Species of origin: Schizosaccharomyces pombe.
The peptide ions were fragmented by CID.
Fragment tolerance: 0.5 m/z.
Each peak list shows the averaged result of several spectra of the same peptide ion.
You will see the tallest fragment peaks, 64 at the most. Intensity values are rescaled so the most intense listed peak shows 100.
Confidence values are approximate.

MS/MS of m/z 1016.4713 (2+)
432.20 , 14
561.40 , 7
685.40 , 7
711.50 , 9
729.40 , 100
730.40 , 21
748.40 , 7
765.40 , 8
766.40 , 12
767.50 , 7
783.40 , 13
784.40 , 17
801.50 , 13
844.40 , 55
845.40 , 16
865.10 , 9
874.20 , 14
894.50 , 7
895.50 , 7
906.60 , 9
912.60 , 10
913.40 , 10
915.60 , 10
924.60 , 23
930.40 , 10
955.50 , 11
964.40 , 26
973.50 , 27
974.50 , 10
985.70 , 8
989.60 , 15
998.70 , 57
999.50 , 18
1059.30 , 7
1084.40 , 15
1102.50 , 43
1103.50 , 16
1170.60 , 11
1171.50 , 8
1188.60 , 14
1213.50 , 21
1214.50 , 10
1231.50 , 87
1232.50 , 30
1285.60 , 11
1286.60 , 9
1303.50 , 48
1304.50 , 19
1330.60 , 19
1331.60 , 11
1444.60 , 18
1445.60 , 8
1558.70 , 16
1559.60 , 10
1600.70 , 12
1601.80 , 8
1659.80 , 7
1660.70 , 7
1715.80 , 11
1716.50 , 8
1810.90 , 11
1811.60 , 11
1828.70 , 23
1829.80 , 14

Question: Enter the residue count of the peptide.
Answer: A total of 19 residues.

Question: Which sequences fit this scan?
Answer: ALTSTNNVEEEDPAEDIGK, probability 0.99

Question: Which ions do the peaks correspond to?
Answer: {"y_7": 729.40, "y_11": 1231.50, "y_8": 844.40, "b_12": 1303.50, "y_10": 1102.50, "y_11 isotope": 1232.50, "y_9": 973.50, "b_17": 1828.70, "y_17++": 924.60, "y_11-H2O": 1213.50, "y_7 isotope": 730.40, "b_12 isotope": 1304.50, "y_12": 1330.60, "y_13": 1444.60, "b_8-NH3": 784.40, "y_8 isotope": 845.40, "y_14": 1558.70, "y_10 isotope": 1103.50, "b_11": 1188.60, "y_4": 432.20, "b_8-H2O": 783.40, "b_8": 801.50, "b_15": 1600.70, "y_9-H2O": 955.50, "b_11-H2O": 1170.60, "b_16": 1715.80, "b_12-H2O": 1285.60, "y_12 isotope": 1331.60, "b_9-NH3": 913.40, "y_17-H2O++": 915.60, "b_9": 930.40, "y_14 isotope": 1559.60, "y_9 isotope": 974.50, "b_12-H2O isotope": 1286.60, "y_13 isotope": 1445.60, "b_15 isotope": 1601.80, "b_7-NH3": 685.40, "y_15": 1659.80, "b_10": 1059.30, "y_15 isotope": 1660.70, "y_5": 561.40}

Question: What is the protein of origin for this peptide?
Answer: SWI/SNF and RSC complexes subunit arp9 (arp9, Q9UTQ7), residues 288 to 306.

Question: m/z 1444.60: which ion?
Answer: mz=1444.60; ion=y_13; description=the last 13 residues (NVEEEDPAEDIGK), charge 1+

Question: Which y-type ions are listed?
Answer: y4, y5, y7, y8, y9, y10, y11, y12, y13, y14, y15 and y17.